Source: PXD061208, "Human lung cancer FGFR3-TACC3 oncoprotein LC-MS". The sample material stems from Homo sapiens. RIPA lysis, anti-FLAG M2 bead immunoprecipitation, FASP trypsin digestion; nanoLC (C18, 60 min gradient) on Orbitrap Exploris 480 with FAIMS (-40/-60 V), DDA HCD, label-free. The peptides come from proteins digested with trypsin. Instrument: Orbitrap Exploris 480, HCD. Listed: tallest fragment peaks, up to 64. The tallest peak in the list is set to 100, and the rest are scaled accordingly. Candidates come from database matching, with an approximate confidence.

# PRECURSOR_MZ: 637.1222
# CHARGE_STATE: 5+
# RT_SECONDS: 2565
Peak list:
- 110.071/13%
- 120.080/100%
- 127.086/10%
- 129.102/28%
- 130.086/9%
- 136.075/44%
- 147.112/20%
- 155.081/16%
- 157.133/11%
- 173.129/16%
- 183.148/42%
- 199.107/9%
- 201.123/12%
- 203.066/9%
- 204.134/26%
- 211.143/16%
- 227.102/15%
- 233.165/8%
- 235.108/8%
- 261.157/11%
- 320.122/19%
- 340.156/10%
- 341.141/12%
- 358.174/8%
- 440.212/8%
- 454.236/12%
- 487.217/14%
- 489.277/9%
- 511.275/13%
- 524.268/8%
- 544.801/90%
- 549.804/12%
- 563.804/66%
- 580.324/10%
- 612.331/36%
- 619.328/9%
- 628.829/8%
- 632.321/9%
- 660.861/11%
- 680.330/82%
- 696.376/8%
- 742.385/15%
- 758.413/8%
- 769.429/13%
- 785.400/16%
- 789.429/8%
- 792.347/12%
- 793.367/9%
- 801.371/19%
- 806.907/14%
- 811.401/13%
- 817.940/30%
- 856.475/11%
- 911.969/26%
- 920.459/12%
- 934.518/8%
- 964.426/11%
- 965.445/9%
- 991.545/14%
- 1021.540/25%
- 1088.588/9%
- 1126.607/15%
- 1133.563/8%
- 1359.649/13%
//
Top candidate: FLEHKGPVFAPPYEPLPENVKFYYDGK [0.90]
PTMs: none
Error: -6.7 ppm
Explained intensity: 62%
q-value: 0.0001
Source protein: DNA topoisomerase 1 (TOP1, P11387)
Protein positions: 219-245
Organism: Homo sapiens
Measured neutral mass: 3180.575 Da
Residues whose order the peaks leave open: F1-L2, E3-A10, P15-L16, P17-E18, N19-V20, F22-D25
Peak labels: 110.07: imm H | 120.08: imm F | 127.09: int(GP-CO) | 129.10: y1-H2O | 130.09: y1-NH3 | 136.08: imm Y | 147.11: y1 | 155.08: int(GP) | 183.15: int(PL-CO) | 199.11: int(EP-CO) | 204.13: y2 | 211.14: int(PL) | 227.10: int(EP) | 233.17: a2 | 261.16: b2 | 341.14: int(PEN) | 358.17: int(PPY) | 440.21: int(PENV) | 487.22: int(PPYE) | 489.28: int(NVKF) | 563.80: b10^2 | 612.33: b11^2 | 660.86: b12^2 | 680.33: y11^2 | 742.39: b13^2 | 785.40: y13^2 | 792.35: y6 | 806.91: b14^2 | 911.97: b16^2 | 920.46: y7 | 1126.61: b10 | 1133.56: y9 | 1359.65: y11